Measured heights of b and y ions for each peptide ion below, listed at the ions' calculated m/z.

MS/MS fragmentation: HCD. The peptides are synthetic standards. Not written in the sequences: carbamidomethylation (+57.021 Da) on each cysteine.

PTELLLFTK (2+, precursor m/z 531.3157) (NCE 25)
147.113	36	y1
199.108	70	b2
248.160	30	y2
328.150	28	b3
395.229	26	y3
441.234	26	b4
508.313	31	y4
554.318	23	b5
621.397	34	y5
667.403	13	b6
734.481	35	y6
814.471	9	b7
863.524	100	y7
915.519	8	b8
964.571	100	y8

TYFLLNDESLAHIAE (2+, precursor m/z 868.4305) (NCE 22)
148.060	5	y1
219.098	11	y2
265.118	55	b2
332.182	6	y3
412.187	83	b3
469.241	22	y4
525.271	55	b4
540.278	19	y5
606.299	5	y11++
638.355	35	b5
653.362	13	y6
662.841	12	y12++
702.843	15	b12++
736.375	63	y13++
740.394	21	y7
752.398	7	b6
759.385	22	b13++
794.904	38	b14++
817.907	2	y14++
869.436	18	y8
984.463	31	y9
996.467	4	b8
1083.499	4	b9
1098.506	100	y10
1196.583	3	b10
1211.590	65	y11
1267.620	4	b11
1324.674	31	y12
1404.679	4	b12
1471.743	20	y13
1517.763	3	b13

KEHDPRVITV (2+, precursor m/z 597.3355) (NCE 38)
110.071	14	immonium H
118.086	2	y1
219.134	4	y2
258.145	4	b2
382.196	1	b6++
395.204	2	b3
468.767	7	y8++
510.231	11	b4
587.388	1	y5
684.440	100	y6
799.467	2	y7
936.526	2	y8
1065.569	5	y9

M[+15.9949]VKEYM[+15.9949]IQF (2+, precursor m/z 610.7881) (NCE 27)
166.086	14	y1
247.111	7	b2
294.145	24	y2
334.160	2	b5++
375.206	2	b3
407.229	4	y3
407.677	100	b6++
464.219	21	b7++
487.736	3	y7++
504.249	7	b4
528.249	15	b8++
554.264	1	y4
667.312	14	b5
814.347	89	b6
927.431	50	b7
974.465	4	y7
1055.490	6	b8
1073.534	1	y8

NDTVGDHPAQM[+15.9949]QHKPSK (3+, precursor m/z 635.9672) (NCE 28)
147.113	2	y1
230.077	50	b2
234.145	1	y2
298.679	1	y5++
331.125	19	b3
331.198	23	y3
430.193	3	b4
436.226	1	y7++
454.199	1	b9++
459.293	5	y4
487.215	1	b5
500.256	1	y8++
535.774	1	y9++
584.301	17	y10++
596.352	3	y5
602.242	2	b6
652.830	27	y11++
710.344	8	y12++
738.854	100	y13++
788.388	70	y14++
838.912	70	y15++
871.445	2	y7
880.394	2	b16++
896.426	13	y16++
1070.541	1	y9
1167.594	4	y10

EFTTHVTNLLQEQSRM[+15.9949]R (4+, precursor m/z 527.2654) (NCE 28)
175.119	7	y1
283.147	2	y4++
347.177	2	y5++
355.182	4	y8+++
411.698	13	y6++
475.727	100	y7++
532.269	73	y8++
543.283	23	y13+++
576.965	8	y14+++
588.811	18	y9++
610.648	28	y15+++
642.833	2	b11++
645.833	18	y10++
659.671	5	y16+++
696.357	12	y11++
745.891	10	y12++
814.420	3	y13++

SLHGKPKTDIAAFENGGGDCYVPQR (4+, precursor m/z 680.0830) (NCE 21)
175.119	5	y1
200.619	35	y3++
201.123	8	b2
250.153	6	y4++
250.154	6	b7+++
303.178	3	y2
400.230	100	y3
411.700	6	y6++
469.213	3	y7++
497.724	3	y8++
499.299	24	y4
526.235	2	y9++
537.283	2	b15+++
554.746	3	y10++
556.290	4	b16+++
575.297	5	b17+++
610.343	2	b12++
632.646	17	b19+++
662.362	18	y5
683.878	5	b13++
685.990	9	b20+++
740.344	11	b21+++
748.399	10	b14++
773.367	16	b22+++
805.420	8	b15++
822.393	11	y6
833.931	6	b16++
862.442	7	b17++
890.952	5	b18++
937.420	3	y7
948.466	10	b19++
1028.481	7	b20++
1110.013	16	b21++
1159.547	17	b22++

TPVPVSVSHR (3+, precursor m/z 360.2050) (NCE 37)
156.593	7	y2++
175.119	60	y1
199.108	19	b2
200.109	4	y3++
249.643	2	y4++
293.159	2	y5++
298.176	16	b3
312.178	17	y2
342.693	2	y6++
391.219	5	y7++
395.229	7	b4
399.210	50	y3
494.297	3	b5
498.278	19	y4
585.310	100	y5
684.379	40	y6
781.432	22	y7

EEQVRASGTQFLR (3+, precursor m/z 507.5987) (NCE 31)
175.119	23	y1
218.139	3	y3++
259.092	5	b2
282.169	1	y4++
288.203	15	y2
332.692	4	y5++
387.151	3	b3
435.271	68	y3
518.288	69	y9++
563.330	48	y4
567.823	63	y10++
631.852	100	y11++
642.321	3	b5
664.378	11	y5
696.373	22	y12++
713.358	25	b6
721.399	23	y6
800.390	1	b7
808.431	12	y7
857.411	2	b8
879.468	7	y8
958.459	2	b9

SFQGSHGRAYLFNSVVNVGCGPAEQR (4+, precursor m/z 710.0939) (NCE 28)
175.119	22	y1
300.659	25	y5++
303.178	14	y2
329.169	6	y6++
409.185	11	y7++
432.220	8	y3
503.257	11	y4
518.248	8	b14+++
600.310	50	y5
602.797	12	b11++
643.320	5	y12++
655.331	15	b18+++
657.331	72	y6
676.331	16	b12++
733.352	31	b13++
776.868	78	b14++
817.391	75	y15++
826.402	50	b15++
874.384	100	y8
875.937	43	b16++
932.958	48	b17++
973.452	21	y9
982.492	11	b18++
1011.003	8	b19++
1087.495	14	y10

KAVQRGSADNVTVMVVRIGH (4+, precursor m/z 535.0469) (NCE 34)
156.077	100	y1
200.139	2	b2
213.098	4	y2
291.180	2	y5++
299.208	2	b3
326.182	3	y3
340.714	3	y6++
399.733	1	b8++
406.234	10	y7++
409.886	2	b12+++
455.768	4	y8++
457.246	5	b9++
482.283	4	y4
514.268	34	b10++
563.802	20	b11++
581.352	21	y5
614.326	15	b12++
661.370	3	b19+++
663.860	5	b13++
670.361	4	y12++
670.362	4	y19+++
680.420	25	y6
729.380	2	b14++
811.461	30	y7
910.529	10	y8
913.485	4	b9
1011.577	6	y9